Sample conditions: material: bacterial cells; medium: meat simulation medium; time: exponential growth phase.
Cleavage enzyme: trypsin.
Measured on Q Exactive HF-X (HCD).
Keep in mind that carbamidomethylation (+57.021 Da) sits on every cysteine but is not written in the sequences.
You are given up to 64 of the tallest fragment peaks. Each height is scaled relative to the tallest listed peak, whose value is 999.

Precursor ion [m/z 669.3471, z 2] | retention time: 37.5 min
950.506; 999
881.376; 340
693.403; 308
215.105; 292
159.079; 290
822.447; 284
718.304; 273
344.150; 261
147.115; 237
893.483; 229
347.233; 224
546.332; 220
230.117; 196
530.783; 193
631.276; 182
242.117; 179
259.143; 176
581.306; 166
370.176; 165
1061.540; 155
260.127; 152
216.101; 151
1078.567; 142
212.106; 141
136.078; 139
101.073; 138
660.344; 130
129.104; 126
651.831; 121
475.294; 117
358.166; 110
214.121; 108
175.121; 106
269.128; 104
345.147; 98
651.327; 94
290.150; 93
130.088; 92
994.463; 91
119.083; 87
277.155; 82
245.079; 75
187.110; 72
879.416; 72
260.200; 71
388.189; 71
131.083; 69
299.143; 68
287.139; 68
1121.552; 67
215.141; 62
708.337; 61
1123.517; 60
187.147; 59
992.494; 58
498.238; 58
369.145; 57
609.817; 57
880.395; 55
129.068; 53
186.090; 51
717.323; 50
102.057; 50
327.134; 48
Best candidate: TGTQGAEFAQSIK
Chance of being right: 99%
Alternatives: -
Intensity explained: 62%
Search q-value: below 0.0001
Measured neutral mass: 1336.680 Da
Residues whose order the peaks leave open: T1-G2
Annotation: [(950.506, "y9"), (693.403, "y6"), (159.079, "b2"), (822.447, "y7"), (147.115, "y1"), (893.483, "y8"), (347.233, "y3"), (546.332, "y5"), (230.117, "int TQ"), (530.783, "y10-H2O 2+"), (242.117, "b3-H2O"), (581.306, "y11-H2O 2+"), (370.176, "b4-H2O"), (1061.540, "y10-NH3"), (260.127, "b3"), (216.101, "int QS"), (1078.567, "y10"), (212.106, "int TQ-H2O"), (101.073, "Q immonium"), (660.344, "p-H2O 2+"), (129.104, "y1-H2O"), (475.294, "y4"), (269.128, "int GTQ-H2O"), (130.088, "y1-NH3"), (260.200, "y2"), (388.189, "b4"), (131.083, "a2"), (287.139, "int GTQ"), (498.238, "b6-H2O"), (609.817, "y12-H2O 2+"), (129.068, "int GA"), (186.090, "int QG"), (102.057, "E immonium")]